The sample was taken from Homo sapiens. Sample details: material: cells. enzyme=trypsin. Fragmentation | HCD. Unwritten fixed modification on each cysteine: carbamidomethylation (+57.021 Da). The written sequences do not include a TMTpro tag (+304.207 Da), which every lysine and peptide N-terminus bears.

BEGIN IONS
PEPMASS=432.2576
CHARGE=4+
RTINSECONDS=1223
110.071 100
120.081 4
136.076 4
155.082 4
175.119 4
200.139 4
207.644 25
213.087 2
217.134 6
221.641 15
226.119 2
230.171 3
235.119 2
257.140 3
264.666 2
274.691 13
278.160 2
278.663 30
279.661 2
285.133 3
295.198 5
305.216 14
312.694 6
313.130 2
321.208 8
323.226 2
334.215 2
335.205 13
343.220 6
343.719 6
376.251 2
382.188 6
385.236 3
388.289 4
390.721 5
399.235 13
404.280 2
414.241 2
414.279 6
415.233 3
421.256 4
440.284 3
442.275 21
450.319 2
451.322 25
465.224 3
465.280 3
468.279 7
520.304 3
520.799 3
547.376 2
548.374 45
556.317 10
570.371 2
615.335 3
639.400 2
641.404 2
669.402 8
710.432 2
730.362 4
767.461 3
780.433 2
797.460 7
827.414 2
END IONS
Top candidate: HNLQPFHPK
Conf.: near certain, 99%
PTMs: only the fixed ones; Formula: C68[13C]14H126N18[15N]4O18; Precursor mass error: +2.4 ppm; Explained intensity: 71%; Backbone bonds with an ion: 7 of 8; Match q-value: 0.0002; Protein match: Rap guanine nucleotide exchange factor 6 (RAPGEF6, Q8TEU7); Residues: 1573-1581; Observed mass: 1725.001 Da; Order not fixed by the main ion series: P5-F6
Fragment assignments: 451.32 y1; 548.37 y2; 274.69 y2^2; 343.22 y3^2; 465.28 y5^2; 442.28 b1; 221.64 b1^2; 556.32 b2; 278.66 b2^2; 669.40 b3; 335.21 b3^2; 797.46 b4; 399.24 b4^2; 520.80 y6-NH3^2; 780.43 b4-NH3; 390.72 b4-NH3^2; 414.28 a1; 641.40 a3; 226.12 int. QP; 235.12 int. HP; 257.14 int. FH-CO; 285.13 int. FH; 382.19 int. PFH; 110.07 immonium H; 120.08 immonium F; 305.22 tag ion